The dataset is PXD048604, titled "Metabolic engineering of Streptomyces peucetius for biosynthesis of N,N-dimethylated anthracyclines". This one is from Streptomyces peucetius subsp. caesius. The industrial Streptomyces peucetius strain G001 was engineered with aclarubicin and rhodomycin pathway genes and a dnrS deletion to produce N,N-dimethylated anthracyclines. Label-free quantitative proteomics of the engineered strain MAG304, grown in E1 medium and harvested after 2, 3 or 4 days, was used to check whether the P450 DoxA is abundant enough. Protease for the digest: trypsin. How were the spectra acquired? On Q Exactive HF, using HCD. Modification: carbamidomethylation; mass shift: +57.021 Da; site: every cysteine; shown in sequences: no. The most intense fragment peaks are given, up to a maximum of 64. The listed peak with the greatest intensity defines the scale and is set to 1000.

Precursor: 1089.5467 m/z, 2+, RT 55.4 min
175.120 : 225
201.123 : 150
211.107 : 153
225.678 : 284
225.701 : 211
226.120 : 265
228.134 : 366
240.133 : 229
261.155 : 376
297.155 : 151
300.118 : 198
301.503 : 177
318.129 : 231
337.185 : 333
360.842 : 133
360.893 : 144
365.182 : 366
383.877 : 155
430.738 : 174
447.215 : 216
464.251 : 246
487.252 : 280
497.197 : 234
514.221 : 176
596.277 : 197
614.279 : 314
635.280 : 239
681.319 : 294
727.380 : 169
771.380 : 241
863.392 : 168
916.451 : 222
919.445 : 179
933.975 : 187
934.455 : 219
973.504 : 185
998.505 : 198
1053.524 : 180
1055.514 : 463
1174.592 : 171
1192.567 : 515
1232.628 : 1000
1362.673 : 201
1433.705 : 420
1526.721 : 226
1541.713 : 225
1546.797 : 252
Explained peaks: [(1192.567, "y11"), (1055.514, "y10"), (1433.705, "y14"), (261.155, "y2"), (614.279, "b7-H2O"), (681.319, "y6"), (1546.797, "y15"), (318.129, "b3"), (447.215, "y4"), (1362.673, "y13"), (300.118, "b3-H2O")]
Best match: TSEGGTVIAAVHGGFISFADNK
Estimated probability: 90%
Modified residues: none | Monoisotopic mass: 2177.0753 Da | Mass error: +1.6 ppm | Residues the ladder does not order: T1-E3, G4-V7, A10-V11, G13-I16, S17-F18, A19-D20, N21-K22